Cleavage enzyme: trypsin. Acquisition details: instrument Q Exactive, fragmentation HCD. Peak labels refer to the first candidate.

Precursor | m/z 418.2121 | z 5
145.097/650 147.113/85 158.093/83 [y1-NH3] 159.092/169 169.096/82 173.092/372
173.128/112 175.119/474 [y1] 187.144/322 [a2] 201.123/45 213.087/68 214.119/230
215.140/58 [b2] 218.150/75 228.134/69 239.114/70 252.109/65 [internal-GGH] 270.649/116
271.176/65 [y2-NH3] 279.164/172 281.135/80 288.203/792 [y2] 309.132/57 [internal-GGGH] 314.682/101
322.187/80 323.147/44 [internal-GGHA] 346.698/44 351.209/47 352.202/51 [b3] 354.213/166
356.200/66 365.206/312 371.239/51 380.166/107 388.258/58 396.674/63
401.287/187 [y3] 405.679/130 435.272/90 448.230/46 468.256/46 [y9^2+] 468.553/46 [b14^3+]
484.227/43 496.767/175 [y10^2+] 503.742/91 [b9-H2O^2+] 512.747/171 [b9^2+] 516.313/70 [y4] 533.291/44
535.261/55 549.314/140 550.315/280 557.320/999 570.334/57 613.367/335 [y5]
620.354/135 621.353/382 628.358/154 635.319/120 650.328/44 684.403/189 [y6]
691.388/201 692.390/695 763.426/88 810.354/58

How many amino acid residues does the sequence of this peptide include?
20 residues in total.

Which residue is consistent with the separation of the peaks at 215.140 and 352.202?
Gap of 137.062 observed, consistent with residue mass 137.059 for histidine (H).

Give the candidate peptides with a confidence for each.
TIHTFHTEGAGGGHAPDIIR
Confidence in the match: 90%

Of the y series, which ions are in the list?
y1, y2, y3, y4, y5, y6, y9 and y10.

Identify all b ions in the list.
b2, b3, b9 and b14.